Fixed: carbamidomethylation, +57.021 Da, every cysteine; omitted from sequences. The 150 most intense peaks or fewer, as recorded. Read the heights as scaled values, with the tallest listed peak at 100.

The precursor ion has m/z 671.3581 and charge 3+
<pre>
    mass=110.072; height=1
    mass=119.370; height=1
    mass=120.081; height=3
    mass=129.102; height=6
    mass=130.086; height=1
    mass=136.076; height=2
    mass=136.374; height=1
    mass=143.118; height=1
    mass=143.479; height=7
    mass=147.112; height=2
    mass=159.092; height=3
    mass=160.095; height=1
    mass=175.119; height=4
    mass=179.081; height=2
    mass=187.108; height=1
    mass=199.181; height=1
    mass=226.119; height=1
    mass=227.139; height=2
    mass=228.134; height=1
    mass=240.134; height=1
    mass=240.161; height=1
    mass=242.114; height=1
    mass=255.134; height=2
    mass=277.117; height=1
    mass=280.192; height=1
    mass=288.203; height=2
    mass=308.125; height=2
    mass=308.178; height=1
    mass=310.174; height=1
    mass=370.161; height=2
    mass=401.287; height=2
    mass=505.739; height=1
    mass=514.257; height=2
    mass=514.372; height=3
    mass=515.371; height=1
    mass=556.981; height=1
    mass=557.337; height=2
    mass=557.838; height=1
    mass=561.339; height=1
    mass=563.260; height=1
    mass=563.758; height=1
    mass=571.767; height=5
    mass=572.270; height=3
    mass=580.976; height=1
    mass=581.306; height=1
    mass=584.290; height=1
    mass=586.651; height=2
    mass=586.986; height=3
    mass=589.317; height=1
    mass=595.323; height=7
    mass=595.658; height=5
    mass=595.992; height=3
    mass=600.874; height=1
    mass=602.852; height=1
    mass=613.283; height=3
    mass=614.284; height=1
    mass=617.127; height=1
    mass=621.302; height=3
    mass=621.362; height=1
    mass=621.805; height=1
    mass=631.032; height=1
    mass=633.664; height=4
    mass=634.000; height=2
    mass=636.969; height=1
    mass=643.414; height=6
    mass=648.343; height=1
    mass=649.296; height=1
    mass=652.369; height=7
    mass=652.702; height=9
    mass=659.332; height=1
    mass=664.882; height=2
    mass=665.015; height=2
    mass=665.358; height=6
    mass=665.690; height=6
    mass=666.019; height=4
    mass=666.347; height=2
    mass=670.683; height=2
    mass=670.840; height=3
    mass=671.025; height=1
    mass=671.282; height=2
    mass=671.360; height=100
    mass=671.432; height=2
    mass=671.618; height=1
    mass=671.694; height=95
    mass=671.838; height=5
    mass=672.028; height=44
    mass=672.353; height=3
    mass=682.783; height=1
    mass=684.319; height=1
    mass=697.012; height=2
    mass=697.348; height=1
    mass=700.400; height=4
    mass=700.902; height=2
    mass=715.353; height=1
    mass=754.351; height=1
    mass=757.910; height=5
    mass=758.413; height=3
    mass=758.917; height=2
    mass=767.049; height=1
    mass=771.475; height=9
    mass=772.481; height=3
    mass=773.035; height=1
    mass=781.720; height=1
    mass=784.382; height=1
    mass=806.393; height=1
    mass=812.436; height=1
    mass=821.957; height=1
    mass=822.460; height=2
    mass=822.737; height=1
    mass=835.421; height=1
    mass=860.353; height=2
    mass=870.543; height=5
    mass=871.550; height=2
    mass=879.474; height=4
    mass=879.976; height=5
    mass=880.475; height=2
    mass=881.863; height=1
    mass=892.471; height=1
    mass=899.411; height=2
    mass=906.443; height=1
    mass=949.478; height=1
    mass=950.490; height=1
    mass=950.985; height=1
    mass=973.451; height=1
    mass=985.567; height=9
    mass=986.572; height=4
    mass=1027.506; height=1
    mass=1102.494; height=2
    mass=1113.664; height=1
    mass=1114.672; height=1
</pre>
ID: (+26)-IDDKDASQKDVQELLLR [moderate]
Precursor neutral mass: 2011.052 Da
Peak labels: 175.119 y1; 288.203 y2; 401.287 y3; 514.372 y4; 643.414 y5; 771.475 y6; 870.543 y7; 985.567 y8; 1113.664 y9; 557.337 y9²⁺; 621.362 y10²⁺; 664.882 y11²⁺; 700.400 y12²⁺; 757.910 y13²⁺; 821.957 y14²⁺; 879.474 y15²⁺; 586.651 y15³⁺; 255.134 b2; 370.161 b3; 613.283 b5; 684.319 b6; 899.411 b8; 1027.506 b9; 514.257 b9²⁺; 571.767 b10²⁺; 621.302 b11²⁺; 806.393 b14²⁺; 505.739 b9-NH3²⁺; 563.260 b10-NH3²⁺; 227.139 a2; 665.358 precursor-H2O³⁺; 671.360 precursor³⁺; 228.134 VQ internal; 515.371 y4 M+1; 557.838 y9²⁺ M+1; 563.758 b10-NH3²⁺ M+1; 572.270 b10²⁺ M+1; 586.986 y15³⁺ M+1; 614.284 b5 M+1; 621.805 b11²⁺ M+1; 665.690 precursor-H2O³⁺ M+1; 666.019 precursor-H2O³⁺ M+2; 671.694 precursor³⁺ M+1; 672.028 precursor³⁺ M+2; 700.902 y12²⁺ M+1; 758.413 y13²⁺ M+1; 758.917 y13²⁺ M+2; 772.481 y6 M+1; 822.460 y14²⁺ M+1; 871.550 y7 M+1; 879.976 y15²⁺ M+1; 880.475 y15²⁺ M+2; 986.572 y8 M+1; 1114.672 y9 M+1

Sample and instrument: The sample derives from Caenorhabditis elegans. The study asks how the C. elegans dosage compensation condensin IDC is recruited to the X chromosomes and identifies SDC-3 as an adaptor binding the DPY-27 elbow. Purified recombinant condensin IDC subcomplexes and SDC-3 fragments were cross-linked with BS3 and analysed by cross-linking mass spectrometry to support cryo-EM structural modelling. Sample details: treatment: BS3 cross-linking; dose: 0.5 mM BS3; extract: in-gel trypsin digest of cross-linked bands. Proteins were subjected to digestion with trypsin. Instrument = Orbitrap Ascend.